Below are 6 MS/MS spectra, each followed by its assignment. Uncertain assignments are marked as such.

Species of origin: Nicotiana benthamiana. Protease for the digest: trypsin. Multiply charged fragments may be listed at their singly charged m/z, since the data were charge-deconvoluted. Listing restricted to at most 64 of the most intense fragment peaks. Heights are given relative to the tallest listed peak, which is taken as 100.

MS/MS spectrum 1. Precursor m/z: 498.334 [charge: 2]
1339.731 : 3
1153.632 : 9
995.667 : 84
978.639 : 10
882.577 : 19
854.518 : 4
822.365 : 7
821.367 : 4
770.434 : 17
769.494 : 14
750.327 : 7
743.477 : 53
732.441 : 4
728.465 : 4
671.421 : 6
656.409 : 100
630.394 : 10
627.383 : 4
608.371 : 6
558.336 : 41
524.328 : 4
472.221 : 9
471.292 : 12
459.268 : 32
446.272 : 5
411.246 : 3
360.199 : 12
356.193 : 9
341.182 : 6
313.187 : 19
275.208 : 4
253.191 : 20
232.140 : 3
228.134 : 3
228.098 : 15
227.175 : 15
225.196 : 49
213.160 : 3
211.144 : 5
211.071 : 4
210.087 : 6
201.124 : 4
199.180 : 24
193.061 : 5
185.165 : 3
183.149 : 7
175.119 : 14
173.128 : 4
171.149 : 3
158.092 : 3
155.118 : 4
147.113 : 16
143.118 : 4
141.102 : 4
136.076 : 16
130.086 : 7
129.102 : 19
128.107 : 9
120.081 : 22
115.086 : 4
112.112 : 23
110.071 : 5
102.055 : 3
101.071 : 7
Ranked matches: no reliable match
Precursor neutral mass: 994.653 Da

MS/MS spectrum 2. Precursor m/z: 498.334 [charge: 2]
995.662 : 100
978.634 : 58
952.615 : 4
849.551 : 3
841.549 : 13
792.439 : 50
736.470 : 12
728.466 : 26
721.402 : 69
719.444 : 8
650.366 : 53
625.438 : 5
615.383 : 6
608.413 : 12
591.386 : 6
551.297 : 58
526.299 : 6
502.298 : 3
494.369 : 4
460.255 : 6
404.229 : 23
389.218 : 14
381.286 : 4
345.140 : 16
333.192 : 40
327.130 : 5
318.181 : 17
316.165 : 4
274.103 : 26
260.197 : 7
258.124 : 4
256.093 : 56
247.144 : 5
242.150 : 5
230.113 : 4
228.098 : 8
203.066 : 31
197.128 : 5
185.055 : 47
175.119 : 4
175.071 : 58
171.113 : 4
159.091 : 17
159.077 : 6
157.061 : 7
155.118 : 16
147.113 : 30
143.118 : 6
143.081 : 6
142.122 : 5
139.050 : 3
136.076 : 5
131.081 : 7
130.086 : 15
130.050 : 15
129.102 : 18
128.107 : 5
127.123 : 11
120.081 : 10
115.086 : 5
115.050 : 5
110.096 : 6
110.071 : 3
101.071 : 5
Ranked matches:
- [Delta:H(2)C(2)]-KLLLNQLK (confidence 90%)
Share of listed intensity explained: 27%
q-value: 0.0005
Precursor neutral mass: 994.653 Da
Marked peaks: 147.11: y1, 260.20: y2, 502.30: y4, 615.38: y5, 728.47: y6, 841.55: y7, 155.12: b1, 381.29: b3, 494.37: b4, 608.41: b5, 736.47: b6, 849.55: b7, 129.10: y1-H2O, 130.09: y1-NH3, 591.39: b5-NH3, 719.44: b6-NH3, 127.12: a1, 995.66: precursor, 101.07: Q immonium

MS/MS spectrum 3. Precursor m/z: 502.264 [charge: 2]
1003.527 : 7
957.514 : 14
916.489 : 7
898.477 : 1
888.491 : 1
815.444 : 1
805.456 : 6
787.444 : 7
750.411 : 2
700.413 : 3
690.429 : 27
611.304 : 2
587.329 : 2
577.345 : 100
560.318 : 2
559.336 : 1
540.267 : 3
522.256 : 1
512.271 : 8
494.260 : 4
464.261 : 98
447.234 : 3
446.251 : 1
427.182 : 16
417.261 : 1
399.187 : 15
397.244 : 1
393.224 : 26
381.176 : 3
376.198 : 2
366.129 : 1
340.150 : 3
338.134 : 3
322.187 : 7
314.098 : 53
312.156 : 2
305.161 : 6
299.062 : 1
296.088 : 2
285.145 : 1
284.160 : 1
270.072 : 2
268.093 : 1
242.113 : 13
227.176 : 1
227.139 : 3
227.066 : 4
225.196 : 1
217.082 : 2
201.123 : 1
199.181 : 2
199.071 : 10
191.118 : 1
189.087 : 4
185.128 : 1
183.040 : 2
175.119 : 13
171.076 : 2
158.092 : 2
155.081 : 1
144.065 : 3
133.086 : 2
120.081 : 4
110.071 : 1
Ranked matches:
- DT[Dehydrated]DILAAFR (confidence 65%)
- DTD[Dehydrated]ILAAFR (confidence 20%)
- D[Dehydrated]TDILAAFR (confidence 5%)
These differ only in where the modification sits.
Precursor neutral mass: 1002.513 Da
Marked peaks for the leading candidate: 175.12: y1, 322.19: y2, 393.22: y3, 464.26: y4, 577.35: y5, 690.43: y6, 805.46: y7, 888.49: y8, 199.07: b2, 314.10: b3, 427.18: b4, 540.27: b5, 611.30: b6, 158.09: y1-NH3, 305.16: y2-NH3, 376.20: y3-NH3, 446.25: y4-H2O, 447.23: y4-NH3, 560.32: y5-NH3, 787.44: y7-H2O, 296.09: b3-H2O, 522.26: b5-H2O, 171.08: a2, 399.19: a4, 512.27: a5, 1003.53: precursor, 185.13: internal LA, 199.18: internal IL-CO, 227.18: internal IL, 312.16: internal T[Dehydrated]DI, 120.08: F immonium

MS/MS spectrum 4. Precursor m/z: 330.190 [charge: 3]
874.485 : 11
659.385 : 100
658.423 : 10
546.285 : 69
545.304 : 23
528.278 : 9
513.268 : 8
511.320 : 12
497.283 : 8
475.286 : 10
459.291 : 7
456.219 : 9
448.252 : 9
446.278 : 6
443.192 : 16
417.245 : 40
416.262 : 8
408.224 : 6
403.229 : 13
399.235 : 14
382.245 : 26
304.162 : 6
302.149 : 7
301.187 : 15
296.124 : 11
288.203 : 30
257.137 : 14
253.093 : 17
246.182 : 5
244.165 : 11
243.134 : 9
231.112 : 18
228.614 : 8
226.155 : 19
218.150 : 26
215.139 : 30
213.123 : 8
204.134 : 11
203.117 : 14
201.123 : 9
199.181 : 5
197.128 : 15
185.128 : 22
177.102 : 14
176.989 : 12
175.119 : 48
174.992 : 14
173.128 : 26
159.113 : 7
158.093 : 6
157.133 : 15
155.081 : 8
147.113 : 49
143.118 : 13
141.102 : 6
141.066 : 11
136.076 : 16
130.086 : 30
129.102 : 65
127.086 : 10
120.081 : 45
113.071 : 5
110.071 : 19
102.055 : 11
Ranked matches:
- TIVEQLER as its M+1 isotope (confidence 80%)
Precursor neutral mass: 987.548 Da (M+1 peak)
Marked peaks: 175.12: y1, 304.16: y2, 417.25: y3, 545.30: y4, 215.14: b2, 158.09: y1-NH3, 399.24: y3-H2O, 528.28: y4-NH3, 197.13: b2-H2O, 102.06: E immonium

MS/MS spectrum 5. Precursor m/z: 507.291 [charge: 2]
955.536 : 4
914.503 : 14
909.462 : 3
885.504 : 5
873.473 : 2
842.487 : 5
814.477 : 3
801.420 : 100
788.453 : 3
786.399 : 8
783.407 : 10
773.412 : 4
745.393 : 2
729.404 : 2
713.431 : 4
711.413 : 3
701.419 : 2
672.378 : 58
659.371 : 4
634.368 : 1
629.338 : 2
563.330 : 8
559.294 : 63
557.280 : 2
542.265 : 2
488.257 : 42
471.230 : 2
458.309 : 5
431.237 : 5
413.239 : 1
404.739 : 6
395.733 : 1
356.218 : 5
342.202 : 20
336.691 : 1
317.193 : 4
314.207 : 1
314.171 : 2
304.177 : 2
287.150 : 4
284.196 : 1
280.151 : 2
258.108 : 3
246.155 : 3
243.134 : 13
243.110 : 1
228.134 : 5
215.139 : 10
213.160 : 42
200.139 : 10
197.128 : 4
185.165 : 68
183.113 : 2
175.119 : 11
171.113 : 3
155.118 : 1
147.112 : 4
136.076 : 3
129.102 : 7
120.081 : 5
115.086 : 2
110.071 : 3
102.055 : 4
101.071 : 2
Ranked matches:
- VLELAGNAAR (confidence 99%)
Share of listed intensity explained: 78%
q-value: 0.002
Precursor neutral mass: 1012.567 Da
Marked peaks: 175.12: y1, 246.16: y2, 317.19: y3, 431.24: y4, 488.26: y5, 559.29: y6, 280.15: y6 2+, 672.38: y7, 336.69: y7 2+, 801.42: y8, 914.50: y9, 213.16: b2, 342.20: b3, 471.23: y5-NH3, 542.27: y6-NH3, 783.41: y8-H2O, 185.17: a2, 314.21: a3, 215.14: internal LE-CO, 243.11: internal AGN, 243.13: internal LE, 314.17: internal ELA, 356.22: internal LEL, 102.06: E immonium

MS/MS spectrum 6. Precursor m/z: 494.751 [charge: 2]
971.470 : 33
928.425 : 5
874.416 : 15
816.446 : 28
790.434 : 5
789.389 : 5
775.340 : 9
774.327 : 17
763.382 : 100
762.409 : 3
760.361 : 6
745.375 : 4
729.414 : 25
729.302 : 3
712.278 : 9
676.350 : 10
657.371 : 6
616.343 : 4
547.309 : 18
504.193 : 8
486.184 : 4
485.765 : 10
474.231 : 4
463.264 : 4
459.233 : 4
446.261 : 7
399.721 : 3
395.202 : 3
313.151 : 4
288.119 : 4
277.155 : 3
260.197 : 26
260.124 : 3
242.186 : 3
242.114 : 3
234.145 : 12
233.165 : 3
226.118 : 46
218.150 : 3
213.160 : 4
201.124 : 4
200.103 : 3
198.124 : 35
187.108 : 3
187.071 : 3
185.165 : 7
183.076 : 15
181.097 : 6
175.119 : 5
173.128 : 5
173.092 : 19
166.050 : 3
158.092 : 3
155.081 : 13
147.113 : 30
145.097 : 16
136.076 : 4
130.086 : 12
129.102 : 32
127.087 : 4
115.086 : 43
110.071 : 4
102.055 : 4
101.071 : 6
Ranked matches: no peptide assigned
Precursor neutral mass: 987.487 Da